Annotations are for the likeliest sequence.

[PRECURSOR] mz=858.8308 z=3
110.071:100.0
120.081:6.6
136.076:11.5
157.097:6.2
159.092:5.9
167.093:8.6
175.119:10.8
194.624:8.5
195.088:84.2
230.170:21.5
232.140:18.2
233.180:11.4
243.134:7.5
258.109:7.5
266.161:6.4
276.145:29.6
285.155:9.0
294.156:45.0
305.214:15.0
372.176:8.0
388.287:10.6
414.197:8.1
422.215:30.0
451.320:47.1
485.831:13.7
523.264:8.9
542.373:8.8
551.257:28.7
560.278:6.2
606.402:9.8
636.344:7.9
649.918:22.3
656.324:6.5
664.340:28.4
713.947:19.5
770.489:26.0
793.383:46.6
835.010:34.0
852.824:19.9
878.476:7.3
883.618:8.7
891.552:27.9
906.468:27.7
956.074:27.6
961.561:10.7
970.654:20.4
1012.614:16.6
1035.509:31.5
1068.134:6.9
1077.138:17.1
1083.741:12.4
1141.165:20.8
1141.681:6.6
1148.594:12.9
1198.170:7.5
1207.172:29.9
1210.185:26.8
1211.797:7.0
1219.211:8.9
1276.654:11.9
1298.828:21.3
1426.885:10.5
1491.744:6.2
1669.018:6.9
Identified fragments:
y1 +K[TMTpro]: 451.320
y2 +K[TMTpro]: 883.618
y3 +S: 970.654
y3^2: 485.831
y4 +L: 1083.741
y4^2: 542.373
y5 +Q: 1211.797
y5^2: 606.402
y6 +S: 1298.828
y6^2: 649.918
y7 +Q: 1426.885
y7^2: 713.947
y8^2 +L: 770.489
y9 +E: 1669.018
y9^2: 835.010
y10^2 +I: 891.552
y11^2 +E: 956.074
y12^2 +L: 1012.614
y13^2 +E: 1077.138
y14^2 +Q: 1141.165
y16^2 +GV: 1219.211
b2 +HG: 195.088
b3 +V: 294.156
b4 +Q: 422.215
b5 +E: 551.257
b6 +L: 664.340
b7 +E: 793.383
b8 +I: 906.468
b9 +E: 1035.509
b10 +L: 1148.594
b11 +Q: 1276.654
b13 +SQ: 1491.744
y13-H2O^2: 1068.134
b3-H2O: 276.145
a2: 167.093
a3: 266.161
a5: 523.264
a6: 636.344
a8: 878.476
parent-H2O^3: 852.824
int. GV: 157.097
int. EL: 243.134
int. QE: 258.109
int. GVQ: 285.155
int. ELE: 372.176
int. GVQE: 414.197
imm(H): 110.071
cleaved tag: 305.214
Candidate: HGVQELEIELQSQLSK[TMTpro]K[TMTpro] [very strong, 99%]
Mods: a TMTpro tag on K16 and a TMTpro tag on K17
Theoretical neutral mass: 2573.4674 Da
Explained intensity: 83%
Protein: Keratin, type I cytoskeletal 9 (KRT9, P35527)
Location: 375-391
Observed mass: 2573.471 Da

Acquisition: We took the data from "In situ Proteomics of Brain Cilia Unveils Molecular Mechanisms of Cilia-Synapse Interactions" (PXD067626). The sample is from Mus musculus. Recorded for this sample: extract: streptavidin-enriched biotinylated proteins; fraction: fraction 4. Digestion was done with trypsin. Ion dissociation was performed by HCD.